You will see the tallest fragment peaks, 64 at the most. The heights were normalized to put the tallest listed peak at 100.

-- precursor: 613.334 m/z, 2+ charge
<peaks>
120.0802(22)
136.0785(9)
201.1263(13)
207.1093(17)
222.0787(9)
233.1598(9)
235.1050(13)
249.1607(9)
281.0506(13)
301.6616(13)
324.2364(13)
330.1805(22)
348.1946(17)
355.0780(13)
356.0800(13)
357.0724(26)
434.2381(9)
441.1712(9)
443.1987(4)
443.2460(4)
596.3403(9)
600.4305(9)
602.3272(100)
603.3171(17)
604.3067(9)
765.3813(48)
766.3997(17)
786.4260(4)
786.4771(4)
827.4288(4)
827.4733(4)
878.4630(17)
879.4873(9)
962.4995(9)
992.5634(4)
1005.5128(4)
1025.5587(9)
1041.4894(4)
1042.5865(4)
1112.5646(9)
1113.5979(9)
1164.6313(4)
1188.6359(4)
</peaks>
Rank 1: LSFLYPATTGR
ID confidence: 99%
Modifications: none
Molecular formula: C57H88N14O16
Theoretical neutral mass: 1224.6503 Da
Intensity explained: 51%
Cleavages seen: 6 of 10
Order not fixed by the main ion series: P6-A7, T8-R11
Labelled peaks:
<peaks>
120.0802(22) F immonium
136.0785(9) Y immonium
201.1263(13) b2
207.1093(17) unknown
222.0787(9) unknown
233.1598(9) unknown
235.1050(13) unknown
249.1607(9) unknown
281.0506(13) unknown
301.6616(13) y6(2+)
324.2364(13) unknown
330.1805(22) b3-18
348.1946(17) b3
355.0780(13) unknown
356.0800(13) unknown
357.0724(26) unknown
434.2381(9) y4
441.1712(9) unknown
443.1987(4) unknown
443.2460(4) unknown
596.3403(9) unknown
600.4305(9) unknown
602.3272(100) y6
603.3171(17) unknown
604.3067(9) unknown
765.3813(48) y7
766.3997(17) unknown
786.4260(4) unknown
786.4771(4) unknown
827.4288(4) unknown
827.4733(4) unknown
878.4630(17) y8
879.4873(9) unknown
962.4995(9) unknown
992.5634(4) unknown
1005.5128(4) unknown
1025.5587(9) y9
1041.4894(4) unknown
1042.5865(4) unknown
1112.5646(9) y10
1113.5979(9) unknown
1164.6313(4) unknown
1188.6359(4) unknown
</peaks>

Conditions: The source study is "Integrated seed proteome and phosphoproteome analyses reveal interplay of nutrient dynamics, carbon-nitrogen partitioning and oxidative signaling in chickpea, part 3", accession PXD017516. In terms of species, the sample is from Cicer arietinum. Phosphoproteome study of chickpea seeds across three sequential developmental phases (nutrient synthesis, accumulation and utilization), spanning the photoheterotrophic developing seed to mature and germinating seeds. TiO2-enriched phosphopeptides from each phase were analysed in triplicate. Digestion protease: trypsin. The instrument was TripleTOF 6600.